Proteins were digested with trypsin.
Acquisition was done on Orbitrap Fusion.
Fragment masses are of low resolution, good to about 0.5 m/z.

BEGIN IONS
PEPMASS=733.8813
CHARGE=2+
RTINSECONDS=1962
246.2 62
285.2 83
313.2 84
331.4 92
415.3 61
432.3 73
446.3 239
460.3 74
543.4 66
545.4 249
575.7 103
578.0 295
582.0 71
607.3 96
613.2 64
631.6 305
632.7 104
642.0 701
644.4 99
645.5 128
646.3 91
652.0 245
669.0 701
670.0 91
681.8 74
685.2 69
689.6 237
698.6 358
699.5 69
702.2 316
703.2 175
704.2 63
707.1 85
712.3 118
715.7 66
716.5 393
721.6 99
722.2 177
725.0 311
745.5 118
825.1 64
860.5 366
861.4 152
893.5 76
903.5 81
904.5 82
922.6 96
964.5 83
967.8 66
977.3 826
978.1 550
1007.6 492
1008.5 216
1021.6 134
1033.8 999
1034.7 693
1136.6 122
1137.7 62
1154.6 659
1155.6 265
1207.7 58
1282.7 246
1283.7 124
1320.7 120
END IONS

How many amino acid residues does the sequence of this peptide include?
14 residues long.

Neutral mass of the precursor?
With 1.00728 as the proton mass, (m/z − 1.00728) × 2 = 1465.748 Da.

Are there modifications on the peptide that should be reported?
Yes, report oxidation on M6.

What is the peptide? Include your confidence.
ALGAFM[Oxidation]DTVVDALK, probability 99%

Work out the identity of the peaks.
a4 285.2 | b4 313.2 | y3 331.4 | a5 432.3 | y4 446.3 | b5 460.3 | y5 545.4 | y10++ 578.0 | b6 607.3 | y11++ 613.2 | y12++ 642.0 | y6 644.4 | y13++ 698.6 | b7 722.2 | precursor-H2O++ 725.0 | y7 745.5 | y8 860.5 | y8 13C 861.4 | b9-H2O 904.5 | b9 922.6 | y9 1007.6 | y9 13C 1008.5 | b10 1021.6 | b11 1136.6 | y10 1154.6 | y10 13C 1155.6 | y12 1282.7 | y12 13C 1283.7 | b13 1320.7

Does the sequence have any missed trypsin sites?
No.

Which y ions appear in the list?
y3, y4, y5, y6, y7, y8, y9, y10, y11, y12 and y13.